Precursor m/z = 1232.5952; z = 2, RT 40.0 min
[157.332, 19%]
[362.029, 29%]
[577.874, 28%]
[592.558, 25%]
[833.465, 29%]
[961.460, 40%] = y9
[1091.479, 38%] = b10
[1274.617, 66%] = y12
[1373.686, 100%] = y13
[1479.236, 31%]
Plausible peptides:
1. VGQATDYDQIVVDVETDGSLSPR | 60%

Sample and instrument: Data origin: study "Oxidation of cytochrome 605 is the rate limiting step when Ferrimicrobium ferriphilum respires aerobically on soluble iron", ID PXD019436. This sample is of Ferrimicrobium acidiphilum DSM 19497 origin. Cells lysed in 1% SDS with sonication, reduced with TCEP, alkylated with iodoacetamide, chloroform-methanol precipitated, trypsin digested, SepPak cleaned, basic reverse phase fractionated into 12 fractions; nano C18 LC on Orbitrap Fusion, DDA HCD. Proteolysis was carried out with trypsin. MS instrument: Orbitrap Fusion | fragmentation: HCD.